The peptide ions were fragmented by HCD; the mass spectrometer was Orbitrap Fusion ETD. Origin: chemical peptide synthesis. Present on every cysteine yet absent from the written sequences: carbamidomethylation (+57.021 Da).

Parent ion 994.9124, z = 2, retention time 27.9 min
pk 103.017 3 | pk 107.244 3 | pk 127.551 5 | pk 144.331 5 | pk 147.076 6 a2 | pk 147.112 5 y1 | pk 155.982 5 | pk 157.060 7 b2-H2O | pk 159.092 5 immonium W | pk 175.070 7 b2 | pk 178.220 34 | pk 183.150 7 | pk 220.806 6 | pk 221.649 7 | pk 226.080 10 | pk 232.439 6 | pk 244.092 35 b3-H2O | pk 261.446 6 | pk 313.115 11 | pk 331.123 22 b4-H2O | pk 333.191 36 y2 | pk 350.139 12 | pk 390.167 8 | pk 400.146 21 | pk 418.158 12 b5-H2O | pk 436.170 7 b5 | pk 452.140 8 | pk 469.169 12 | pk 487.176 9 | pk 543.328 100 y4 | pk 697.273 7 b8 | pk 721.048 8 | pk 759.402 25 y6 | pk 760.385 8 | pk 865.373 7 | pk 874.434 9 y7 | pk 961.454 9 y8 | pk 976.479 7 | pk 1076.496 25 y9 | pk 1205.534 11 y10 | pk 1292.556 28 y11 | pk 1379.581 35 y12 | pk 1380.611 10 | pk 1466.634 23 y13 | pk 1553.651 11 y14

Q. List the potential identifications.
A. SSSSSSSSSEDSDSEPLWK (prob. 0.99)

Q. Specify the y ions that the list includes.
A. y1, y2, y4, y6, y7, y8, y9, y10, y11, y12, y13 and y14.

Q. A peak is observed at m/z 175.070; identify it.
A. You are looking at b2 at m/z 175.070, which corresponds to the first 2 residues (SS), charge 1+.